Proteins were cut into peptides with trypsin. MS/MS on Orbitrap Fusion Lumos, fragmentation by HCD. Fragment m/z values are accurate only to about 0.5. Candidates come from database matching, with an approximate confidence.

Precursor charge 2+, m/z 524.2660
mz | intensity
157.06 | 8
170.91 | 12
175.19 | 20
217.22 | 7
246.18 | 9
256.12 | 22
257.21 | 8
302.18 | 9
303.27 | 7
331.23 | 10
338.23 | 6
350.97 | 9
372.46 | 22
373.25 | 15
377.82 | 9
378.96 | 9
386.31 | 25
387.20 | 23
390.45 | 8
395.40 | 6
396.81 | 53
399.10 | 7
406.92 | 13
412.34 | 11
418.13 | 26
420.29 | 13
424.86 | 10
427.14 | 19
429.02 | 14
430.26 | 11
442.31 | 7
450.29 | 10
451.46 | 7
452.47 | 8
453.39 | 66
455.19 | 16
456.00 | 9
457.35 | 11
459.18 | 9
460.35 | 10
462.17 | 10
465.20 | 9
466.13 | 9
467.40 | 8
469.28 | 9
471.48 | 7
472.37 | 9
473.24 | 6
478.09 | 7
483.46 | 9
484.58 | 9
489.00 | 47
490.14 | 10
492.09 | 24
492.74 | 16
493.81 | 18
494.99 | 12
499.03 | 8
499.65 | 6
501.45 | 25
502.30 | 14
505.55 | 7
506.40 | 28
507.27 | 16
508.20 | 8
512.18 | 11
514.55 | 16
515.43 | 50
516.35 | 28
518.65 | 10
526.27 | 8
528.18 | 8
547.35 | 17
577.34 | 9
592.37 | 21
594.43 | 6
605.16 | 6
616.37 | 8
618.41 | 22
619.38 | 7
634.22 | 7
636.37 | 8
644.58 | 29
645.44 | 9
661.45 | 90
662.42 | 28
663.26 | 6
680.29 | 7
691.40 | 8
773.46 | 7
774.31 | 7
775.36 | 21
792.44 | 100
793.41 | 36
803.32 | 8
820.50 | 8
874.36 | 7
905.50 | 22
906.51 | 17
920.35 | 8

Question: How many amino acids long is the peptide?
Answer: 9 residues long.

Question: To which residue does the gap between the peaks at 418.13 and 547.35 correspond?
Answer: Observed difference: 129.22. Matching residue: glutamate (E). Residue mass: 129.04.

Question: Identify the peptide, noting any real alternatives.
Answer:
* AAIMNEKDR (firm)

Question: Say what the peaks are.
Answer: y1-H2O (157.06); y1 (175.19); b3 (256.12); y6²⁺ (396.81); y3 (418.13); y7²⁺ (453.39); y8²⁺ (489.00); precursor-H2O²⁺ (515.43); y4 (547.35); y5 (661.45); y5+i (662.42); y6-H2O (774.31); y6 (792.44); y6+i (793.41); y7 (905.50)